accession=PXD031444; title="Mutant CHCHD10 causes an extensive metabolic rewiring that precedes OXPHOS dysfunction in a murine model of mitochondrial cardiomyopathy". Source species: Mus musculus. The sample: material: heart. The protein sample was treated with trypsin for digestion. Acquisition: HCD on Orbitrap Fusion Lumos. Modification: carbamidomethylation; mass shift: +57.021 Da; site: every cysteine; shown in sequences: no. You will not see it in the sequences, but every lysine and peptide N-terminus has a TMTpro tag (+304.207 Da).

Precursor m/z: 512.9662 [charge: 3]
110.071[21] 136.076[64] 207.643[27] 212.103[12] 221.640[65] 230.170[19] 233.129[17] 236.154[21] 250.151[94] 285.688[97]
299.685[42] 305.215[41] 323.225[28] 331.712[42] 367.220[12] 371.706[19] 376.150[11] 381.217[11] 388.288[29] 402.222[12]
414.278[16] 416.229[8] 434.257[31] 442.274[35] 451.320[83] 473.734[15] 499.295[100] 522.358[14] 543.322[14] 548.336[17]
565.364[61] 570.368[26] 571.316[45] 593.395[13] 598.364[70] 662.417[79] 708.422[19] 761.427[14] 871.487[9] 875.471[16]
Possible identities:
1) HGVYNPNK	0.99
Calculated mass: 1535.8706 Da
Error: +4.0 ppm
Share of listed intensity explained: 66%
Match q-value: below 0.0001
Protein: Malate dehydrogenase, mitochondrial (Mdh2, P08249)
Location: 158-165
Residues whose order the peaks leave open: none
Matched peaks: y1 = 451.320; y2 = 565.364; y3 = 662.417; y3 2+ = 331.712; b1 = 442.274; b1 2+ = 221.640; b2 = 499.295; b2 2+ = 250.151; b3 = 598.364; b3 2+ = 299.685; b4 = 761.427; b4 2+ = 381.217; b5 = 875.471; y2-NH3 = 548.336; a1 = 414.278; a3 = 570.368; NP internal = 212.103; imm(H) = 110.071; imm(Y) = 136.076; whole tag = 305.215